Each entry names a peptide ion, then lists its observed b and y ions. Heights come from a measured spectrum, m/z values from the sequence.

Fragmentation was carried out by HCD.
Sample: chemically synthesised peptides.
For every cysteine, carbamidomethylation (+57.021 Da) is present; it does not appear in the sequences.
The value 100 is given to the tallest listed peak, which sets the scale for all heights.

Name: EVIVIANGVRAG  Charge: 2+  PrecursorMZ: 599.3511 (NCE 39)
BEGIN PEAKS
229.118 / 95 b2
303.178 / 12 y3
342.202 / 42 b3
402.246 / 5 y4
441.271 / 7 b4
459.267 / 17 y5
573.310 / 35 y6
644.347 / 82 y7
757.432 / 100 y8
856.500 / 69 y9
969.584 / 29 y10
END PEAKS

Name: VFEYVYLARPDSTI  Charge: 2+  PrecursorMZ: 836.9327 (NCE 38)
BEGIN PEAKS
132.102 / 3 y1
233.150 / 7 y2
247.144 / 100 b2
320.182 / 2 y3
376.187 / 62 b3
532.261 / 25 y5
539.250 / 17 b4
638.318 / 4 b5
688.362 / 23 y6
759.400 / 46 y7
801.382 / 1 b6
872.484 / 37 y8
1035.547 / 90 y9
1134.615 / 36 y10
1141.604 / 5 b9
1297.679 / 24 y11
1353.684 / 2 b11
1426.721 / 15 y12
1573.790 / 2 y13
END PEAKS

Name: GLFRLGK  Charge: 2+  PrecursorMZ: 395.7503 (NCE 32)
BEGIN PEAKS
147.113 / 9 y1
171.113 / 10 b2
204.134 / 9 y2
237.163 / 1 y4^2
237.645 / 1 b4^2
294.187 / 1 b5^2
310.698 / 12 y5^2
317.218 / 6 y3
318.181 / 1 b3
322.698 / 1 b6^2
367.240 / 14 y6^2
473.319 / 15 y4
474.282 / 16 b4
587.366 / 4 b5
620.388 / 100 y5
644.388 / 9 b6
733.472 / 1 y6
END PEAKS

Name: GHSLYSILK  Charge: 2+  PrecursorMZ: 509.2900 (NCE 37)
BEGIN PEAKS
147.113 / 50 y1
195.088 / 100 b2
260.197 / 41 y2
282.120 / 24 b3
373.281 / 5 y3
395.204 / 11 b4
436.237 / 1 b8^2
460.313 / 13 y4
480.779 / 4 y8^2
558.267 / 8 b5
623.376 / 12 y5
645.299 / 17 b6
736.460 / 7 y6
758.383 / 6 b7
823.492 / 26 y7
871.467 / 1 b8
END PEAKS

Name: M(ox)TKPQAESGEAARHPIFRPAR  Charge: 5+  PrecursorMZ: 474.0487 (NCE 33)
BEGIN PEAKS
175.119 / 9 y1
286.177 / 4 y7^3
343.209 / 2 y3
377.185 / 2 b3
380.235 / 2 y6^2
407.576 / 2 y10^3
428.761 / 9 y7^2
431.255 / 15 y11^3
474.269 / 35 y12^3
493.276 / 32 y13^3
497.291 / 7 y8^2
522.287 / 100 y14^3
565.301 / 45 y15^3
588.980 / 58 y16^3
631.666 / 16 y17^3
664.017 / 61 y18^3
782.926 / 3 y14^2
882.966 / 4 y16^2
END PEAKS

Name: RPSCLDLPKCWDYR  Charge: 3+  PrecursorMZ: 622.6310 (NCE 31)
BEGIN PEAKS
175.119 / 10 y1
227.108 / 1 y3^2
254.161 / 3 b2
307.658 / 1 b5^2
338.182 / 97 y2
365.171 / 7 b6^2
400.163 / 2 y5^2
421.713 / 2 b7^2
453.209 / 5 y3
464.211 / 5 y6^2
470.239 / 2 b8^2
501.224 / 8 b4
512.737 / 35 y7^2
569.279 / 21 y8^2
614.302 / 18 b10^2
614.308 / 18 b5
639.289 / 14 y4
707.342 / 1 b11^2
729.335 / 100 b6
764.855 / 35 b12^2
799.319 / 43 y5
806.866 / 1 y12^2
842.419 / 55 b7
855.392 / 4 y13^2
927.414 / 17 y6
1024.467 / 28 y7
1067.567 / 7 b9
1252.578 / 1 y9
END PEAKS

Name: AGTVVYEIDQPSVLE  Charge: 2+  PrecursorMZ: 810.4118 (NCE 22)
BEGIN PEAKS
148.060 / 17 y1
230.114 / 2 b3
261.145 / 100 y2
329.182 / 10 b4
360.213 / 5 y3
428.250 / 21 b5
447.245 / 1 y4
544.298 / 73 y5
591.314 / 14 b6
672.356 / 8 y6
720.356 / 19 b7
787.383 / 12 y7
833.440 / 20 b8
900.467 / 13 y8
948.467 / 10 b9
1029.510 / 7 y9
1076.526 / 39 b10
1173.579 / 2 b11
1192.573 / 11 y10
1260.611 / 8 b12
1291.642 / 2 y11
1359.679 / 24 b13
1472.763 / 3 b14
END PEAKS

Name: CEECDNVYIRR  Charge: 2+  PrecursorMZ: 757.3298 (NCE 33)
BEGIN PEAKS
175.119 / 62 y1
290.081 / 40 b2
410.743 / 100 y6^2
419.123 / 32 b3
444.304 / 4 y3
468.257 / 6 y7^2
548.272 / 39 y8^2
579.154 / 4 b4
607.367 / 8 y4
612.793 / 47 y9^2
677.314 / 7 y10^2
694.181 / 17 b5
706.436 / 4 y5
808.224 / 7 b6
820.479 / 31 y6
907.292 / 6 b7
1095.536 / 4 y8
1339.541 / 16 b10
END PEAKS

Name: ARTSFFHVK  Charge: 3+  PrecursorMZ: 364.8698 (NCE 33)
BEGIN PEAKS
147.113 / 36 y1
192.124 / 14 y3^2
228.146 / 25 b2
246.181 / 36 y2
265.658 / 6 y4^2
329.193 / 20 b3
383.240 / 43 y3
416.225 / 100 b4
530.309 / 28 y4
563.294 / 65 b5
677.377 / 5 y5
710.362 / 41 b6
END PEAKS

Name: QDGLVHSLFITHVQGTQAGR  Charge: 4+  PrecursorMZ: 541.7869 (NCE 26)
BEGIN PEAKS
175.119 / 7 y1
232.140 / 7 y2
303.178 / 29 y3
369.182 / 27 b7^2
431.236 / 25 y4
477.249 / 38 y9^2
527.773 / 38 y10^2
532.284 / 22 y5
551.294 / 53 y15^3
578.637 / 21 b16^3
584.315 / 100 y11^2
584.316 / 100 y16^3
589.305 / 43 y6
641.018 / 72 y18^3
657.849 / 93 y12^2
679.361 / 42 y19^3
714.391 / 22 y13^2
717.364 / 52 y7
757.907 / 79 y14^2
816.432 / 31 y8
826.437 / 28 y15^2
END PEAKS

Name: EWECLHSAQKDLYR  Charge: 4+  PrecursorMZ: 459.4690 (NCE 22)
BEGIN PEAKS
175.119 / 1 y1
283.650 / 1 y4^2
316.129 / 1 b2
338.182 / 2 y2
347.698 / 1 y5^2
373.196 / 4 y9^3
410.891 / 15 y10^3
411.727 / 1 y6^2
447.246 / 1 y7^2
451.266 / 2 y3
464.235 / 100 y11^3
490.762 / 7 y8^2
507.249 / 70 y12^3
559.291 / 8 y9^2
566.293 / 6 y4
569.275 / 4 y13^3
615.833 / 4 y10^2
694.388 / 1 y5
695.848 / 1 y11^2
760.370 / 1 y12^2
END PEAKS

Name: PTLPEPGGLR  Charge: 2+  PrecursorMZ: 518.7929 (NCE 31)
BEGIN PEAKS
175.119 / 5 y1
199.108 / 27 b2
288.203 / 1 y2
312.192 / 9 b3
363.201 / 13 y7^2
419.743 / 11 y8^2
499.299 / 22 y5
538.287 / 2 b5
628.341 / 6 y6
725.394 / 100 y7
838.478 / 16 y8
939.526 / 12 y9
END PEAKS

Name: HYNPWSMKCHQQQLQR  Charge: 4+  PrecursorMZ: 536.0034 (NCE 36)
BEGIN PEAKS
175.119 / 55 y1
301.130 / 58 b2
303.178 / 28 y2
349.656 / 9 b5^2
415.172 / 100 b3
416.262 / 38 y3
469.252 / 19 y7^2
512.225 / 51 b4
544.320 / 49 y4
549.267 / 26 y8^2
576.280 / 11 y13^3
613.315 / 45 y9^2
671.284 / 12 b10^2
672.379 / 64 y5
678.835 / 27 y10^2
698.305 / 4 b5
722.351 / 79 y11^2
800.437 / 52 y6
815.391 / 15 y12^2
863.917 / 10 y13^2
937.496 / 55 y7
1097.527 / 39 y8
1225.622 / 5 y9
END PEAKS

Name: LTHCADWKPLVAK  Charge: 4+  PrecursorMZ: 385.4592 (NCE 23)
BEGIN PEAKS
147.113 / 7 y1
176.603 / 2 b3^2
215.139 / 1 b2
218.150 / 9 y2
264.181 / 13 y5^2
317.218 / 7 y3
328.229 / 1 y6^2
338.160 / 2 b8^3
349.650 / 9 b6^2
352.198 / 2 b3
370.511 / 1 b9^3
396.546 / 2 y10^3
421.268 / 44 y7^2
430.302 / 4 y4
442.233 / 10 y11^3
464.908 / 3 b12^3
475.915 / 100 y12^3
478.782 / 7 y8^2
512.229 / 2 b4
514.300 / 2 y9^2
527.355 / 44 y5
555.263 / 2 b9^2
594.316 / 16 y10^2
611.805 / 5 b10^2
655.450 / 3 y6
662.845 / 2 y11^2
698.293 / 3 b6
884.372 / 3 b7
END PEAKS